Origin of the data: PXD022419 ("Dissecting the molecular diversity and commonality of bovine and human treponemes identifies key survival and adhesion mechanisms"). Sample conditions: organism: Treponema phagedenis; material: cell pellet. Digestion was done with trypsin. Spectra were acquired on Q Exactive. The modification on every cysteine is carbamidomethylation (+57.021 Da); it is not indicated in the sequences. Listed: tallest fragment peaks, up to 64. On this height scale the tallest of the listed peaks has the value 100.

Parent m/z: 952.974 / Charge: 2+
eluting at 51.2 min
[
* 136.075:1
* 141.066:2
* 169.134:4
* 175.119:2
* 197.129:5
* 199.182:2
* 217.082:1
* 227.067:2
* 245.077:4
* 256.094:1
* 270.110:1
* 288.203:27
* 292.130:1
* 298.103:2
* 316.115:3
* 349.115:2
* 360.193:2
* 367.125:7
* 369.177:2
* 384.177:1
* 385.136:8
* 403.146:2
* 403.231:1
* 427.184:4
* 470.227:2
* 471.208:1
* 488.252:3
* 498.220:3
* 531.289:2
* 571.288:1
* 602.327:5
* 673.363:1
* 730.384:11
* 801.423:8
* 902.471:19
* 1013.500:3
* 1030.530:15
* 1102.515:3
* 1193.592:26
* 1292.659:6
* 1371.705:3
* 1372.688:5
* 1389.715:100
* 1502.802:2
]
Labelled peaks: {"175.119": "y1 +R", "288.203": "y2 +I", "403.231": "y3 +D", "531.289": "y5 +GA", "602.327": "y6 +A", "673.363": "y7 +A", "730.384": "y8 +G", "801.423": "y9 +A", "902.471": "y10 +T", "1030.530": "y11 +Q", "1193.592": "y12 +Y", "1292.659": "y13 +V", "1389.715": "y14 +P", "1502.802": "y15 +L", "245.077": "b2 +ED", "316.115": "b3 +A", "403.146": "b4 +S", "1013.500": "y11-NH3", "1371.705": "y14-H2O", "1372.688": "y14-NH3", "227.067": "b2-H2O", "298.103": "b3-H2O", "385.136": "b4-H2O", "498.220": "b5-H2O", "217.082": "a2", "169.134": "int PV-CO", "197.129": "int PV", "292.130": "int YQ", "360.193": "int PVY", "488.252": "int PVYQ", "136.075": "Y immonium"}
Call: EDASLPVYQTAGAAGADIR
Estimated confidence: firm, 99%
Matched intensity: 90%
From protein: Deoxyuridine 5'-triphosphate nucleotidohydrolase (dut, A0A0B7H1L3)
Position in protein: 11-29
Precursor neutral mass: 1903.933 Da
Order not shown by the fragments: E1-D2, G15-A16